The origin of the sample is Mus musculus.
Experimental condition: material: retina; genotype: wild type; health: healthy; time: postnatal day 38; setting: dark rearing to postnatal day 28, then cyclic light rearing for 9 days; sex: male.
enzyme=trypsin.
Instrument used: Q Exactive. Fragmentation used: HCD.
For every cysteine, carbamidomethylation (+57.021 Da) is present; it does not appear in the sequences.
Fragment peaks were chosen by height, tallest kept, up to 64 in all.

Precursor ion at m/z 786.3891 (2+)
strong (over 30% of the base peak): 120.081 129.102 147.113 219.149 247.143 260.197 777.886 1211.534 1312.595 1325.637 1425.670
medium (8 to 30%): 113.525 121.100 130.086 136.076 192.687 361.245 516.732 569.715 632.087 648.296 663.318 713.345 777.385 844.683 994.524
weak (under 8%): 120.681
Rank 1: FVSEDDRNTFTLK - 0.90
Elemental formula: C69H106N18O24 | Theoretical neutral mass: 1570.7627 Da | Bonds covered: 5 of 12 | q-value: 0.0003 | Order not shown by the fragments: F1-V2, S3-D5, D6-F10
Explained peaks: 219.149 a2+, 120.081 imm F, 147.113 y1+, 1325.637 y11+, 260.197 y2+, 129.102 y1-H2O+, 1425.670 b12+, 247.143 b2+, 1211.534 b10+, 777.886 parent-NH3++, 1312.595 b11+, 777.385 parent-H2O++, 663.318 y11++, 130.086 y1-NH3+, 361.245 y3+, 713.345 b12++, 994.524 y8+